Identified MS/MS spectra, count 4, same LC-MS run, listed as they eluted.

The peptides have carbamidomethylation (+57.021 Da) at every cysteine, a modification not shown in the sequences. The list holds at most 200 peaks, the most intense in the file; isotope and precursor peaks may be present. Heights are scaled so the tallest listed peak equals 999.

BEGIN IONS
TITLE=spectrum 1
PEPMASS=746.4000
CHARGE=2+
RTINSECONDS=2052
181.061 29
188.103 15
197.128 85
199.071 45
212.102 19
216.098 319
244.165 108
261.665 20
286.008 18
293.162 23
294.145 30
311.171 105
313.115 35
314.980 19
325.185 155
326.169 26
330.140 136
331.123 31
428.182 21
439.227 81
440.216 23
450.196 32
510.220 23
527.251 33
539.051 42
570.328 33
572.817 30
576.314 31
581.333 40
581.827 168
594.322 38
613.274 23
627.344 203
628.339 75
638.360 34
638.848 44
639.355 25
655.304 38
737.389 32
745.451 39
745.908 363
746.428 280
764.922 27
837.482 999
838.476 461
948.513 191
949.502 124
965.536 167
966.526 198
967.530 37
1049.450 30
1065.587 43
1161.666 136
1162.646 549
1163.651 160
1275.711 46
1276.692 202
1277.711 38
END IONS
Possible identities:
#1 SQNPVQ[Deamidated]PIGPQTPK - strong, 95%
#2 SQN[Deamidated]PVQPIGPQTPK - very weak, 5%
Positional isomers that this scan does not fully resolve.
Explained peaks for the leading candidate: 244.165 (y(2) +PK), 570.328 (y(5) +PQT), 627.344 (y(6) +G), 837.482 (y(8) +PI), 966.526 (y(9) +Q[Deamidated]), 1065.587 (y(10) +V), 1162.646 (y(11) +P), 581.827 (y(11)^2+), 1276.692 (y(12) +N), 638.848 (y(12)^2+), 216.098 (b(2) +SQ), 330.140 (b(3) +N), 655.304 (b(6) +PVQ[Deamidated]), 948.513 (y(9)-H2O), 949.502 (y(9)-NH3), 572.817 (y(11)-H2O^2+), 199.071 (b(2)-NH3), 313.115 (b(3)-NH3), 188.103 (a(2)), 737.389 (precursor-H2O^2+), 197.128 (internal PV), 212.102 (internal NP), 311.171 (internal NPV), 326.169 (internal PVQ[Deamidated]), 439.227 (internal QNPV), 440.216 (internal NPVQ[Deamidated]), 594.322 (internal PIGPQT), 639.355 (y(12)^2+ isotope), 967.530 (y(9) isotope), 1163.651 (y(11) isotope)

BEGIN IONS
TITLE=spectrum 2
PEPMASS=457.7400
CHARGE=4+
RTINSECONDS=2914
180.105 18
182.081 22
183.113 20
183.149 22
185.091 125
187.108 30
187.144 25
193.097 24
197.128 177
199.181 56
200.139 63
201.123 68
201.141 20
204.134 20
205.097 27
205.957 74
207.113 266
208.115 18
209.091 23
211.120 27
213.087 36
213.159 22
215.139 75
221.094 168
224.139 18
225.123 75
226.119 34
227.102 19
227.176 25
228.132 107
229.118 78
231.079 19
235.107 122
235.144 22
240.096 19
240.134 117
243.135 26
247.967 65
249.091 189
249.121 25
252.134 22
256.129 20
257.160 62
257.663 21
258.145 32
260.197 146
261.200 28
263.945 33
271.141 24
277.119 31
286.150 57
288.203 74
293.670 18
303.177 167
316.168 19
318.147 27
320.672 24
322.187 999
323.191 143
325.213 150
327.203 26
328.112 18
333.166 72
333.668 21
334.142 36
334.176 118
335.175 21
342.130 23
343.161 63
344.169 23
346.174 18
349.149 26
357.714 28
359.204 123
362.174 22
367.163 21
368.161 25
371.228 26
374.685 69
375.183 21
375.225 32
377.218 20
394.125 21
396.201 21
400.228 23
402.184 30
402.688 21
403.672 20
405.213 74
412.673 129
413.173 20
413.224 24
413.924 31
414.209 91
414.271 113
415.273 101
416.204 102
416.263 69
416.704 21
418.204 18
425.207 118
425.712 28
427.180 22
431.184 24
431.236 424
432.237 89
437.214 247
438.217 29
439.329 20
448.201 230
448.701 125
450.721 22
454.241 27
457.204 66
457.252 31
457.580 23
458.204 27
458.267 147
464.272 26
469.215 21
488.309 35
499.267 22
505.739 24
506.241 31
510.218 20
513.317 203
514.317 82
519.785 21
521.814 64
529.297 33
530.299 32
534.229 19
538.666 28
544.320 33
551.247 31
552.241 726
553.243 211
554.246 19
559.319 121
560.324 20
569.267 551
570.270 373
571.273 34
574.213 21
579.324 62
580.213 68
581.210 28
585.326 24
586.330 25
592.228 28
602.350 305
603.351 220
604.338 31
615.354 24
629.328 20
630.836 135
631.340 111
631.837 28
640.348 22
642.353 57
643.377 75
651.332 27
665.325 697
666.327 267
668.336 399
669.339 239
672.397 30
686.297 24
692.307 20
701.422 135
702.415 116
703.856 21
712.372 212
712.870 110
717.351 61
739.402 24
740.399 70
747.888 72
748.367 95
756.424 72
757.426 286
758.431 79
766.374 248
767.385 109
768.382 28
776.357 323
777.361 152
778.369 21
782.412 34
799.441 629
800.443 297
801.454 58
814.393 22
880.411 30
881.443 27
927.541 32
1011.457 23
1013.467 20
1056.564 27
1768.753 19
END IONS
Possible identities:
#1 GIYAYGFEKPSAIQQR - very strong, 99%
Explained peaks: 303.177 (y(2) +QR), 431.236 (y(3) +Q), 544.320 (y(4) +I), 615.354 (y(5) +A), 799.441 (y(7) +PS), 400.228 (y(7)^2+), 927.541 (y(8) +K), 464.272 (y(8)^2+), 630.836 (y(11)^2+ +GFE), 712.372 (y(12)^2+ +Y), 747.888 (y(13)^2+ +A), 334.176 (b(3) +GIY), 405.213 (b(4) +A), 286.150 (y(2)-NH3), 413.224 (y(3)-H2O), 414.209 (y(3)-NH3), 782.412 (y(7)-NH3), 519.785 (y(9)-H2O^2+), 703.856 (y(12)-NH3^2+), 316.168 (b(3)-H2O), 377.218 (a(4)), 432.237 (y(3) isotope), 631.340 (y(11)^2+ isotope), 631.837 (y(11)^2+ 2nd isotope), 712.870 (y(12)^2+ isotope), 800.443 (y(7) isotope)

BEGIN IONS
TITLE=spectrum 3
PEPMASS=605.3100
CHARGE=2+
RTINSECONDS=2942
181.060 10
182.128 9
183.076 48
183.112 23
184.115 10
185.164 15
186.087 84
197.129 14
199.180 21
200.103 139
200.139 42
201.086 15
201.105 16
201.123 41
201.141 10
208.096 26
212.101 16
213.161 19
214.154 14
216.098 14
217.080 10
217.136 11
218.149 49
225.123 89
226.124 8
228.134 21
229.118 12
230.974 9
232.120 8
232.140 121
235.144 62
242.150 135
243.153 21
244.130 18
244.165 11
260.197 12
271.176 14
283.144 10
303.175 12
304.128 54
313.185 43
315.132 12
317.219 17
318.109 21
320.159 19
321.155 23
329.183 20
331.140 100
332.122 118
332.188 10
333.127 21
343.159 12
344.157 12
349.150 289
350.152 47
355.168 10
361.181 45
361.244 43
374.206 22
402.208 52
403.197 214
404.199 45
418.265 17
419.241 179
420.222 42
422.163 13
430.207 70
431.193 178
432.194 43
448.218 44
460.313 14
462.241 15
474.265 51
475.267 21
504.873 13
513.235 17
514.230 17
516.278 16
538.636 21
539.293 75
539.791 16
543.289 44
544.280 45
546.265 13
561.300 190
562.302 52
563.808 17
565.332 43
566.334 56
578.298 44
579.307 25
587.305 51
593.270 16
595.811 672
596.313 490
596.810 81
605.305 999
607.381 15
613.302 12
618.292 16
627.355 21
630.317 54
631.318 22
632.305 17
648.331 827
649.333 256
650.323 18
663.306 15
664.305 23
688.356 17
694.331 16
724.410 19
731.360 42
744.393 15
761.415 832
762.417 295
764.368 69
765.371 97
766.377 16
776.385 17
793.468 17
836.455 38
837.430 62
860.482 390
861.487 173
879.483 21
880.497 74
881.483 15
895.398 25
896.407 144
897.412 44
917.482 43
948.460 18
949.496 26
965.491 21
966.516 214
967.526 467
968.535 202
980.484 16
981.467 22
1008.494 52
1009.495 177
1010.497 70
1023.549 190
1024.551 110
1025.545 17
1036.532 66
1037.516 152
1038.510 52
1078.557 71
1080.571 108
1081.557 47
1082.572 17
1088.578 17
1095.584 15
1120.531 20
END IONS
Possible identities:
#1 QGYVLSSIEGR via the M+1 peak - strong, 90%
Explained peaks: 232.140 (y(2) +GR), 361.181 (y(3) +E), 474.265 (y(4) +I), 761.415 (y(7) +LSS), 860.482 (y(8) +V), 1023.549 (y(9) +Y), 1080.571 (y(10) +G), 186.087 (b(2) +QG), 349.150 (b(3) +Y), 448.218 (b(4) +V), 561.300 (b(5) +L), 648.331 (b(6) +S), 344.157 (y(3)-NH3), 744.393 (y(7)-NH3), 331.140 (b(3)-H2O), 332.122 (b(3)-NH3), 430.207 (b(4)-H2O), 431.193 (b(4)-NH3), 543.289 (b(5)-H2O), 544.280 (b(5)-NH3), 630.317 (b(6)-H2O), 321.155 (a(3)), 420.222 (a(4)), 595.811 (precursor-H2O^2+), 183.112 (internal LS-H2O), 185.164 (internal VL-CO), 201.123 (internal LS), 213.161 (internal VL), 320.159 (internal GYV), 333.127 (b(3)-NH3 isotope), 350.152 (b(3) isotope), 432.194 (b(4)-NH3 isotope), 475.267 (y(4) isotope), 562.302 (b(5) isotope), 596.313 (precursor-H2O^2+ isotope), 596.810 (precursor-H2O^2+ 2nd isotope), 631.318 (b(6)-H2O isotope), 649.333 (b(6) isotope), 762.417 (y(7) isotope), 861.487 (y(8) isotope), 1024.551 (y(9) isotope)

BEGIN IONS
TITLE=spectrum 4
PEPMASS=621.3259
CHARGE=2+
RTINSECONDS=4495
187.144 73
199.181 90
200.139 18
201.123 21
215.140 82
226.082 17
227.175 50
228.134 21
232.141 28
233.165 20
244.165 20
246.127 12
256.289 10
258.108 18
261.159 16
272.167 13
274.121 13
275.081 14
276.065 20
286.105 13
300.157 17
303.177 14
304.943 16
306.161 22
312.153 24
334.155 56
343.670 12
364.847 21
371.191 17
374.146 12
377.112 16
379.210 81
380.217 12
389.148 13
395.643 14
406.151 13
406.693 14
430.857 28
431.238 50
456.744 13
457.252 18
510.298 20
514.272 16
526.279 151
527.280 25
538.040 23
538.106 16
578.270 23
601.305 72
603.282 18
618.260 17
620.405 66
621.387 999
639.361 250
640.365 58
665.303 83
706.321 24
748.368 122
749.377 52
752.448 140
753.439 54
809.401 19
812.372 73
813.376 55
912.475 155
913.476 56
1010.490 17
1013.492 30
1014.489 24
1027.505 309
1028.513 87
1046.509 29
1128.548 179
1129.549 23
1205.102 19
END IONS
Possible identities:
#1 ITN[Deamidated]CILFFGR - very strong, 99%
Explained peaks: 232.141 (y(2) +GR), 379.210 (y(3) +F), 526.279 (y(4) +F), 639.361 (y(5) +L), 752.448 (y(6) +I), 912.475 (y(7) +C), 456.744 (y(7)^2+), 1027.505 (y(8) +N[Deamidated]), 1128.548 (y(9) +T), 215.140 (b(2) +IT), 603.282 (b(5) +N[Deamidated]CI), 312.153 (b(3)-H2O), 187.144 (a(2)), 199.181 (internal IL-CO), 227.175 (internal IL), 233.165 (internal LF-CO), 246.127 (internal CI-CO), 261.159 (internal LF), 274.121 (internal CI), 276.065 (internal N[Deamidated]C), 377.112 (internal TN[Deamidated]C), 389.148 (internal N[Deamidated]CI), 527.280 (y(4) isotope), 640.365 (y(5) isotope), 913.476 (y(7) isotope), 1028.513 (y(8) isotope), 1129.549 (y(9) isotope)

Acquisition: Sample species: Homo sapiens. Sample conditions: material: exosomes (extracellular vesicles) from AML blasts; clinical group: acute myeloid leukemia; method: LC-MS/MS, Q Exactive. The proteins were cleaved with trypsin. How were the ions fragmented? By HCD.